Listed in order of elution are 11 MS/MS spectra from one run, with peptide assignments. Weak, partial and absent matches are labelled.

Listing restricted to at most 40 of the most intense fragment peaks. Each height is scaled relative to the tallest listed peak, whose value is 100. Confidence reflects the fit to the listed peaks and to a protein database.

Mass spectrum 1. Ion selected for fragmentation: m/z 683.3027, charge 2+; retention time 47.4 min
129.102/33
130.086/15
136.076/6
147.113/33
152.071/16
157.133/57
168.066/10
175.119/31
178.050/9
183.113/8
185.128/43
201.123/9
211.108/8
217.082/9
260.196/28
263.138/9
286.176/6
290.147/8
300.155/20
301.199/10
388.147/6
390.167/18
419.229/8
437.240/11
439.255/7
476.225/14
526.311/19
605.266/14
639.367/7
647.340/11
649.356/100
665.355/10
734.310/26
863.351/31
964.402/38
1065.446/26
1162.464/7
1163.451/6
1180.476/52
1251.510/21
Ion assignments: 175.119 y1, 290.147 y2, 476.225 y3, 605.266 y4, 734.310 y5, 863.351 y6, 964.402 y7, 1065.446 y8, 1180.476 y9, 1251.510 y10, 185.128 b2, 300.155 b3, 1162.464 y9-H2O, 1163.451 y9-NH3, 157.133 a2, 217.082 internal-DT
Top hit: LADTTEEEWDR via the M+1 peak
Assignment confidence: 99%
Modifications: none
Stretches of unproven order: none

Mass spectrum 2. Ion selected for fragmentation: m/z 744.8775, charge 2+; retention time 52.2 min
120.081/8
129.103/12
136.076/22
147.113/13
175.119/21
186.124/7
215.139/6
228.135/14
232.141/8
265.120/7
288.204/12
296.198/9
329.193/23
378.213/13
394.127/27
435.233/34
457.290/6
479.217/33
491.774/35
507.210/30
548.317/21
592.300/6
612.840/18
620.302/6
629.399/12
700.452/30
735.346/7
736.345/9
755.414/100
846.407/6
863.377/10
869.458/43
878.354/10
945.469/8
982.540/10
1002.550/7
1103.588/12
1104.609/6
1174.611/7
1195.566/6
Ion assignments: 175.119 y1, 232.141 y2, 329.193 y3, 457.290 y4, 755.414 y7, 378.213 y7(2+), 869.458 y8, 435.233 y8(2+), 982.540 y9, 491.774 y9(2+), 548.317 y10(2+), 612.840 y11(2+), 394.127 b3, 507.210 b4, 620.302 b5, 479.217 a4, 592.300 a5, 228.135 internal-LN
Top hit: LC(+47.98)EILNPSNKPGR
Assignment confidence: 90%
Modifications: trioxidation on C2
Stretches of unproven order: L1-C2, P7-N9

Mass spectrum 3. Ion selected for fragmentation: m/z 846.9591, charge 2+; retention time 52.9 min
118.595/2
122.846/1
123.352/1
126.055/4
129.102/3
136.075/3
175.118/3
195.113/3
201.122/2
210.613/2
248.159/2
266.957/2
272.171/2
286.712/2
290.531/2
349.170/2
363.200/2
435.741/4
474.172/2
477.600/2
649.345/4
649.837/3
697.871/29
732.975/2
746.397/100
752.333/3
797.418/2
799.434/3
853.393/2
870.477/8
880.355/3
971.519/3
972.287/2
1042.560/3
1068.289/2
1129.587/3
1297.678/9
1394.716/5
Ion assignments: 175.118 y1, 272.171 y2, 799.434 y8, 870.477 y9, 435.741 y9(2+), 971.519 y10, 1042.560 y11, 1129.587 y12, 1297.678 y14, 649.345 y14(2+), 1394.716 y15, 697.871 y15(2+), 746.397 y16(2+), 201.122 b2, 195.113 internal-PP, 363.200 internal-PPPA
Top hit: VTPPPASATAGAASIQPR via the M+1 peak
Assignment confidence: 99%
Modifications: none
Stretches of unproven order: V1-T2, P5-A6, G11-Q16

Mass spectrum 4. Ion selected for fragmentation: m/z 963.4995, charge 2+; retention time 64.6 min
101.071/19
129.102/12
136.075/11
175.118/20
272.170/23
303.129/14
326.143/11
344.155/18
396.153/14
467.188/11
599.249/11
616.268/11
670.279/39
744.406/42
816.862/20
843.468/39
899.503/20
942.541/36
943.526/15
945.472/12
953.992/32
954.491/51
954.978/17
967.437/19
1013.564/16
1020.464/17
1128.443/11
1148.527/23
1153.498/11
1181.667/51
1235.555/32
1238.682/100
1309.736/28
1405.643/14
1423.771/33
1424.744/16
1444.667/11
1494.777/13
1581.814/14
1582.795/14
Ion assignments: 175.118 y1, 272.170 y2, 744.406 y8, 843.468 y9, 942.541 y10, 1013.564 y11, 1181.667 y13, 1238.682 y14, 1309.736 y15, 1423.771 y16, 1494.777 y17, 1581.814 y18, 344.155 b3, 616.268 b6, 1582.795 b18, 326.143 b3-H2O, 599.249 b6-NH3, 670.279 b7-NH3, 101.071 a1, 953.992 precursor-H2O(2+), 954.491 precursor-NH3(2+), 303.129 internal-SQS
Top hit: QSQSANAGPAAVVGSGLSAPR via the M+1 peak
Assignment confidence: 99%
Modifications: none
Stretches of unproven order: Q1-Q3, P9-A10, G14-S18

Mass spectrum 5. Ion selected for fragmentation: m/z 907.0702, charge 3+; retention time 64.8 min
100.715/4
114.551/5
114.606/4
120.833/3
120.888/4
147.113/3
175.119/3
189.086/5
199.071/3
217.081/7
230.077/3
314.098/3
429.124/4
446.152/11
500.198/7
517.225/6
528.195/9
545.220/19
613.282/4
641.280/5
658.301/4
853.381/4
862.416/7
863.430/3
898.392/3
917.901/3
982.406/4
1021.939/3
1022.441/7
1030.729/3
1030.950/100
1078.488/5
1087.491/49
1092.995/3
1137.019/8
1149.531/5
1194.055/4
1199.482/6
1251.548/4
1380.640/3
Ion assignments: 175.119 y1, 862.416 y8, 853.381 y15(2+), 917.901 y16(2+), 1030.950 y18(2+), 1087.491 y19(2+), 1137.019 y20(2+), 1194.055 y21(2+), 1251.548 y22(2+), 217.081 b2, 446.152 b4, 545.220 b5, 658.301 b6, 1021.939 y18-H2O(2+), 1022.441 y18-NH3(2+), 1078.488 y19-H2O(2+), 199.071 b2-H2O, 314.098 b3-H2O, 429.124 b4-NH3, 528.195 b5-NH3, 641.280 b6-NH3, 189.086 a2, 517.225 a5, 230.077 internal-DN
Top hit: DTDNVLPEEERQEGEDQGLNSMGR via the M+1 peak
Assignment confidence: 90%
Modifications: none
Stretches of unproven order: D1-T2, P7-E8, E10-D16, Q17-G23

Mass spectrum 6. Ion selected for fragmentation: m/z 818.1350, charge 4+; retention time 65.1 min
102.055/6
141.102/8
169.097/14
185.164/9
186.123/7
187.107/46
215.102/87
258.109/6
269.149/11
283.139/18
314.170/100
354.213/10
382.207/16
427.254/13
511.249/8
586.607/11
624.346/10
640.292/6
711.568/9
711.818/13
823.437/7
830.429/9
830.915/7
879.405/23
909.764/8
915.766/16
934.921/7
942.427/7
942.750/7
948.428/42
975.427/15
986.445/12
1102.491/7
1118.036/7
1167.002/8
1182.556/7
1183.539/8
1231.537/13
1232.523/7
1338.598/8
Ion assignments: 624.346 y5, 975.427 y8, 511.249 y13(3+), 879.405 y15(2+), 586.607 y15(3+), 1102.491 y19(2+), 1167.002 y20(2+), 1231.537 y21(2+), 948.428 y25(3+), 215.102 b2, 314.170 b3, 427.254 b4, 830.429 y15-H3PO4(2+), 934.921 y16-H2O(2+), 1118.036 y20-H3PO4(2+), 1182.556 y21-H3PO4(2+), 187.107 a2, 141.102 internal-PA-CO, 169.097 internal-PA, 283.139 internal-PAN, 382.207 internal-PANV, 640.292 internal-PANVEE, 102.055 imm. E
Top hit: DVVLPANVEESETEPEAEKEVPSS(+79.97)PKHDK
Assignment confidence: 75%
Competing matches: DVVLPANVEESETEPEAEKEVPS(+79.97)SPKHDK (10%)

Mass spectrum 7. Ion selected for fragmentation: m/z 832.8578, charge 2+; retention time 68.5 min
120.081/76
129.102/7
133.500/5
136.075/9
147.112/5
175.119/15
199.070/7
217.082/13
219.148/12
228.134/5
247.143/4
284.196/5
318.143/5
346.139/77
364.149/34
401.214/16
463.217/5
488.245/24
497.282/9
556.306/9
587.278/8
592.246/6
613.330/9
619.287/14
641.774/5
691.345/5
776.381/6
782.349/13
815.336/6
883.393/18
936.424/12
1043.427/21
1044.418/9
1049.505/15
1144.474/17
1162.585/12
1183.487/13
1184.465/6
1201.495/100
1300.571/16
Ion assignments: 175.119 y1, 401.214 y3, 488.245 y4, 619.287 y5, 782.349 y6, 883.393 y7, 1043.427 y8, 1144.474 y9, 1201.495 y10, 1300.571 y11, 217.082 b2, 364.149 b3, 463.217 b4, 1183.487 y10-H2O, 1184.465 y10-NH3, 592.246 y10-H2O(2+), 641.774 y11-H2O(2+), 199.070 b2-H2O, 346.139 b3-H2O, 219.148 internal-FV-CO, 247.143 internal-FV, 120.081 imm. F, 136.075 imm. Y
Top hit: DTFVGTC(+57.02)TYMSPER via the M+1 peak
Assignment confidence: 99%
Modifications: carbamidomethylation on C7
Stretches of unproven order: D1-T2, P12-E13

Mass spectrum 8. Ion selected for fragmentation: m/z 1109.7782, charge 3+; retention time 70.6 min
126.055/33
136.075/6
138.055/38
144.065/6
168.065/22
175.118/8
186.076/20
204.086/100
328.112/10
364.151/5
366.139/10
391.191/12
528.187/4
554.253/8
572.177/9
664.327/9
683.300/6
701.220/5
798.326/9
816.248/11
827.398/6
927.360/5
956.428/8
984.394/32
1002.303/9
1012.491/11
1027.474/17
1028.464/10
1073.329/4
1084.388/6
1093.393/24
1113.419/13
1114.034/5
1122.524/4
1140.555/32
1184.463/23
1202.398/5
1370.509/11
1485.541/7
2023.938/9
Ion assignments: 175.118 y1, 391.191 y3, 554.253 y4, 683.300 y5, 798.326 y6, 927.360 y7, 984.394 y8, 1113.419 y9, 1184.463 y10, 1370.509 y12, 1485.541 y13, 1093.393 y19(2+), 664.327 b6, 827.398 b7, 956.428 b8, 1027.474 b9, 1140.555 b10, 1084.388 y19-H2O(2+), 328.112 internal-PDD, 364.151 internal-YEA, 572.177 internal-PDDED, 701.220 internal-PDDEDE, 136.075 imm. Y
Top hit: SKGEYVYEAIPDDEDEDGEAEGEDEYSER via the M+2 peak
Assignment confidence: 99%
Modifications: none
Stretches of unproven order: S1-V6, P11-E16, G18-E19, S27-E28

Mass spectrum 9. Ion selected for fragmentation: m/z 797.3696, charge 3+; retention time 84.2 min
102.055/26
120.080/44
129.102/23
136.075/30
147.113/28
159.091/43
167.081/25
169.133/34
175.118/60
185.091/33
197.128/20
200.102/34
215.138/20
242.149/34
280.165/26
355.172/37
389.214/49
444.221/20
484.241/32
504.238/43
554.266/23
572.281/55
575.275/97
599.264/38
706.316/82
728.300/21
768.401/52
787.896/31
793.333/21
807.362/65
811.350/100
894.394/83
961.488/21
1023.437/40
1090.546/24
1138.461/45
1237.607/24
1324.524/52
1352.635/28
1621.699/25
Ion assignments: 175.118 y1, 389.214 y3, 504.238 y4, 575.275 y5, 706.316 y6, 807.362 y7, 894.394 y8, 1023.437 y9, 1138.461 y10, 1324.524 y12, 1621.699 y15, 811.350 y15(2+), 444.221 b4, 572.281 b5, 768.401 b7, 355.172 b3-H2O, 554.266 b5-H2O, 167.081 internal-PS-H2O, 169.133 internal-PV-CO, 185.091 internal-PS, 197.128 internal-PV, 200.102 internal-AQ, 484.241 internal-PSLGE, 599.264 internal-PSLGED, 102.055 imm. E, 159.091 imm. W
Top hit: WSVAQPVPSLGEDESTMADVDR via the M+1 peak
Assignment confidence: 99%
Modifications: none
Stretches of unproven order: W1-A4, P6-V7, P8-L10, G11-E12, V20-D21

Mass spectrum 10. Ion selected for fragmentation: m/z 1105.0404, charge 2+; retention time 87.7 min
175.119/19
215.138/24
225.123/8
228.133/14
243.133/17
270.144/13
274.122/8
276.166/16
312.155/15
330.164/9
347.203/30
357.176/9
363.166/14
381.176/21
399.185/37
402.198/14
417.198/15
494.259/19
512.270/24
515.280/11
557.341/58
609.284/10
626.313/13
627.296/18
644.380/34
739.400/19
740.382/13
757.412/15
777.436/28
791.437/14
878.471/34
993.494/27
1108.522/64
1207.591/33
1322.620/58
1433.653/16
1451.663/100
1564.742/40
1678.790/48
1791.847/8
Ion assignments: 175.119 y1, 276.166 y2, 347.203 y3, 557.341 y5, 791.437 y7, 878.471 y8, 993.494 y9, 1108.522 y10, 1207.591 y11, 1322.620 y12, 1451.663 y13, 1564.742 y14, 1678.790 y15, 243.133 b2, 330.164 b3, 417.198 b4, 757.412 b7, 1433.653 y13-H2O, 225.123 b2-H2O, 312.155 b3-H2O, 399.185 b4-H2O, 512.270 b5-H2O, 626.313 b6-H2O, 627.296 b6-NH3, 739.400 b7-H2O, 740.382 b7-NH3, 215.138 a2, 228.133 internal-LN, 357.176 internal-NIE, 402.198 internal-SSLN
Top hit: EISSLNIEDVDDSFSPIATR via the M+1 peak
Assignment confidence: 99%
Modifications: none
Stretches of unproven order: E1-I2, F14-S15, P16-I17

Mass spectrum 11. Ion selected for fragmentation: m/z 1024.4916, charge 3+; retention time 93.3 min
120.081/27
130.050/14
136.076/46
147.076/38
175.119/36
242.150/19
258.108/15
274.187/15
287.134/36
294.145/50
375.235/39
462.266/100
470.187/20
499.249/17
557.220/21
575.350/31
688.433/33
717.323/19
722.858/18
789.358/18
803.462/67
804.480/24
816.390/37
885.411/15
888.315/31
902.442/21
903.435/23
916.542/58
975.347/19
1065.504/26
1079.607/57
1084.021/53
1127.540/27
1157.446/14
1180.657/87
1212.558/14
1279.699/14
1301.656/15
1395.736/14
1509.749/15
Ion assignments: 175.119 y1, 274.187 y2, 375.235 y3, 462.266 y4, 575.350 y5, 688.433 y6, 803.462 y7, 916.542 y8, 1079.607 y9, 1180.657 y10, 1084.021 y20(2+), 1127.540 y21(2+), 242.150 b2, 499.249 b4, 717.323 b6, 816.390 b7, 885.411 b8-H2O, 258.108 internal-QE, 470.187 internal-PGEGE, 557.220 internal-PGEGES, 136.076 imm. Y
Top hit: LQEQSMVSPGEGESTDDVTYLDLLSTVR via the M+2 peak
Assignment confidence: 99%
Modifications: none
Stretches of unproven order: L1-Q2, E3-Q4, S5-M6, P9-V18

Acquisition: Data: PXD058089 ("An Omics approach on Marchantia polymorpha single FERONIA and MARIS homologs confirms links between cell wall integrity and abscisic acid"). The sample derives from Marchantia polymorpha. Sample details: run type: fraction series; material: thallus with rhizoids; pooled conditions: Tak-1, Tak-2, Mpfer-1, Mpmri-1; extract: strong cation exchange fractionation; fraction: SCX fraction 5. Proteolysis was carried out with trypsin. Instrument used: Q Exactive Plus. Fragmentation used: HCD.